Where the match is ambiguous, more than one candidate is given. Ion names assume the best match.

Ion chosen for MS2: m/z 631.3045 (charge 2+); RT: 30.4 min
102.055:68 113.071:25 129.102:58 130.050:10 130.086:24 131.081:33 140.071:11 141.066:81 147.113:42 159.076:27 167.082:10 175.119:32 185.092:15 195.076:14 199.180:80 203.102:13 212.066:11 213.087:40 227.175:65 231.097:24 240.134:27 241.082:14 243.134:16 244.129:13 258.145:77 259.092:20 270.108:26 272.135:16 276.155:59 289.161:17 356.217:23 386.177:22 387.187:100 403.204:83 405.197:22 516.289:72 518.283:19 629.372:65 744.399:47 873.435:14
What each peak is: {"y1": 175.119, "y2": 289.161, "y3": 403.204, "y4": 516.289, "y5": 629.372, "y6": 744.399, "y7": 873.435, "b2": 159.076, "y2-NH3": 272.135, "y3-NH3": 386.177, "b2-H2O": 141.066, "b3-H2O": 270.108, "a2": 131.081, "E immonium": 102.055}
Peptide call: GTETEDLINNR - 99%
Modified residues: none
Calculated monoisotopic mass: 1260.5946 Da
Precursor mass error: -0.1 ppm
Protein match: Guanylate kinase (gmk, A0A0B6ANN0)
Position in protein: 139-149
Precursor neutral mass: 1260.594 Da

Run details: The sample comes from Priestia megaterium NBRC 15308 = ATCC 14581. Recorded for this sample: strain: NBRC 15308 (ATCC 14581). Cleavage enzyme: trypsin. Acquisition instrument: Q Exactive.